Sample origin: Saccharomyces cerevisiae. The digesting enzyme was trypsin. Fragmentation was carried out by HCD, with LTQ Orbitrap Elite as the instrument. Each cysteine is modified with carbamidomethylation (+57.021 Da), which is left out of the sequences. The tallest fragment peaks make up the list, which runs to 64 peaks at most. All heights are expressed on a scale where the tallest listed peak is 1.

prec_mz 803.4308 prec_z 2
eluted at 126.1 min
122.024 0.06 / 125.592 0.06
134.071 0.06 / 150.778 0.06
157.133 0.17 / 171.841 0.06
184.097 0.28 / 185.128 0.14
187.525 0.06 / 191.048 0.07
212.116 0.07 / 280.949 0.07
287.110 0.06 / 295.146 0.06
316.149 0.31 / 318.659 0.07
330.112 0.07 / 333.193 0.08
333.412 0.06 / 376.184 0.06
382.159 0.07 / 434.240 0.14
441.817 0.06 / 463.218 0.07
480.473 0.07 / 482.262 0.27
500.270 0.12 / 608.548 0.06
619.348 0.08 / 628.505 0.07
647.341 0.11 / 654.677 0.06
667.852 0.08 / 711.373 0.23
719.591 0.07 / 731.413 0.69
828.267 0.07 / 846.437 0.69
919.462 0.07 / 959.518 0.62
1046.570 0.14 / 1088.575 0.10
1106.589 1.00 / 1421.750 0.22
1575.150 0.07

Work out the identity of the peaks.
333.193 -> y2+, 434.240 -> y3+, 731.413 -> y6+, 846.437 -> y7+, 959.518 -> y8+, 1106.589 -> y9+, 667.852 -> y10++, 1421.750 -> y11+, 711.373 -> y11++, 185.128 -> b2+, 500.270 -> b4+, 647.341 -> b5+, 1088.575 -> y9-H2O+, 482.262 -> b4-H2O+, 157.133 -> a2+, 619.348 -> a5+, 316.149 -> internal SK[Succinyl], 463.218 -> internal SK[Succinyl]F

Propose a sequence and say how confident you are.
ALSK[Succinyl]FIDPSLTWK - secure, 99%

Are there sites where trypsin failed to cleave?
No missed sites.

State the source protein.
L-lactate dehydrogenase (cytochrome) (CYB2, P00175), residues 401 to 413.

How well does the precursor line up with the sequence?
The deviation from the calculated m/z of 803.4298 is +1.3 ppm.